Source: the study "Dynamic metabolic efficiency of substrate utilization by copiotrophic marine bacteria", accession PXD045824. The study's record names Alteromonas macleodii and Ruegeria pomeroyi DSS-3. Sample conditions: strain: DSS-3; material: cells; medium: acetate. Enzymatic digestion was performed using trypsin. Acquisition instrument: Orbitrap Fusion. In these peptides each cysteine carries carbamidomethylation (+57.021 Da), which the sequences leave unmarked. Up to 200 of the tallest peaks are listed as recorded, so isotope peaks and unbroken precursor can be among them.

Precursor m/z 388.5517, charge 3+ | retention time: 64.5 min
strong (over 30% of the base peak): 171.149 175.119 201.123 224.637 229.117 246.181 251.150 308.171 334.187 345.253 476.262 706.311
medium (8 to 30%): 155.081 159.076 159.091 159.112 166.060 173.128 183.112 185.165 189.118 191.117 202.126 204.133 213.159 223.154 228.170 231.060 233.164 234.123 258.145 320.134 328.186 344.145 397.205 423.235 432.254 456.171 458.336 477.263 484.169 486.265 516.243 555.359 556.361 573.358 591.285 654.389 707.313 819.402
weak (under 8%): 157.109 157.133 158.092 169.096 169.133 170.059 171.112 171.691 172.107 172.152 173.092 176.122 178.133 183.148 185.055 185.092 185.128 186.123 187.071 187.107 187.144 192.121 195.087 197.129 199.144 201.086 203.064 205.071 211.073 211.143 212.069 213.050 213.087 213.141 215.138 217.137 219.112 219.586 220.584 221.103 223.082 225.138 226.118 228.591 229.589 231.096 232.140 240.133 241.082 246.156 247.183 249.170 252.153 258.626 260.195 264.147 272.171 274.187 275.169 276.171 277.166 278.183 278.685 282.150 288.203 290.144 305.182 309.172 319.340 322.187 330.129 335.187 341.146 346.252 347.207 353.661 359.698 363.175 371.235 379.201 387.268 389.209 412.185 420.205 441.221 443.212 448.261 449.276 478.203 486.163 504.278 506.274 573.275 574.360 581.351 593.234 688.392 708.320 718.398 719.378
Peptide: LHGPADDLVVK
How sure: very high, 99%
Other candidates: none close
Formula: C52H86N14O16 | Calculated monoisotopic mass: 1162.6346 Da | Mass error: -1.2 ppm | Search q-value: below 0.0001 | From protein: Aminoglycoside phosphotransferase domain-containing protein (SPO3464, Q5LMU8) | Residues: 42-52 | Measured neutral mass: 1162.633 Da | Residues the ladder does not order: L1-H2, P4-A5, V10-K11
Peaks accounted for: 173.128 = y3^2+, 223.154 = a2, 226.118 = internal GPA, 228.170 = y2-18, 246.181 = y2, 247.183 = y2 13C, 251.150 = b2, 252.153 = b2 13C, 278.183 = y5-18^2+, 308.171 = b3, 309.172 = b3 13C, 328.186 = internal DLV, 341.146 = internal GPAD, 344.145 = internal DDL, 345.253 = y3, 353.661 = b7^2+, 363.175 = internal HGPA, 443.212 = internal DDLV, 458.336 = y4, 476.262 = b5, 477.263 = b5 13C, 555.359 = y5-18, 573.275 = b6-18, 573.358 = y5, 574.360 = y5 13C, 591.285 = b6, 688.392 = y6, 706.311 = b7, 707.313 = b7 13C, 708.320 = b7 13C2, 819.402 = b8